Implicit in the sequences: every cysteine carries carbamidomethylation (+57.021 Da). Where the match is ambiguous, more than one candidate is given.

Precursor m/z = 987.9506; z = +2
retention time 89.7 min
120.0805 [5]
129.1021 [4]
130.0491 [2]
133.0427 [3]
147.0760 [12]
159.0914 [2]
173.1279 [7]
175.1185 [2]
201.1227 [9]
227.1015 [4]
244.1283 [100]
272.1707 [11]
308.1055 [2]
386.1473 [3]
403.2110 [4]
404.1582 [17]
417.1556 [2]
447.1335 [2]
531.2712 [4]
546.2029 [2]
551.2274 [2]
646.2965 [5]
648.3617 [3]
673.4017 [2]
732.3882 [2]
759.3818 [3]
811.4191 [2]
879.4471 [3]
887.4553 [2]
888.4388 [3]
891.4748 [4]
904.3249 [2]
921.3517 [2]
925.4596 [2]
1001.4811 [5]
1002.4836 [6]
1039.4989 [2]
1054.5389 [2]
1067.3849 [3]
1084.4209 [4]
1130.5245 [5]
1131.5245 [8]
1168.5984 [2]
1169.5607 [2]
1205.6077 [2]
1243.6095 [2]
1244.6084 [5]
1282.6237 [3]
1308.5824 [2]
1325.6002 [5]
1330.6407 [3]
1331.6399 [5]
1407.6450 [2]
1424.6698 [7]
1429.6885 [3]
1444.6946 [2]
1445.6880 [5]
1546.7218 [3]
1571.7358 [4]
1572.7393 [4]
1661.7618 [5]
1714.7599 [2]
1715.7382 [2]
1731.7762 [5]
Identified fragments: 147.0760: y1 | 244.1283: y2 | 404.1582: y3 | 551.2274: y4 | 891.4748: y7 | 1054.5389: y8 | 1282.6237: y10 | 1429.6885: y11 | 546.2029: b5 | 921.3517: b8 | 1084.4209: b9 | 1325.6002: b11 | 1424.6698: b12 | 1571.7358: b13 | 1731.7762: b14 | 130.0491: y1-NH3 | 227.1015: y2-NH3 | 386.1473: y3-H2O | 904.3249: b8-NH3 | 1067.3849: b9-NH3 | 1308.5824: b11-NH3 | 1407.6450: b12-NH3 | 308.1055: internal FC | 447.1335: internal SDDE | 120.0805: immonium F | 133.0427: immonium C(cam) | 1572.7393: b13 isotope
Top candidate: VSDDEFNNYKLVFCPQ
Match probability: 0.99
Chemical formula: C88H127N21O29S
Share of listed intensity explained: 60%
Bonds covered: 9 of 15
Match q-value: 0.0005
Precursor neutral mass: 1973.887 Da
Specificity: one end was not made by the enzyme
Residues whose order the peaks leave open: V1-E5, K10-L11

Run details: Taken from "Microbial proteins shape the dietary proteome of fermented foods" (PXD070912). Recorded for this sample: material: tempeh; extract: SDS lysate, S-Trap tryptic peptides. Protein digestion was performed with trypsin. Which instrument and fragmentation? Orbitrap Exploris 480 and HCD.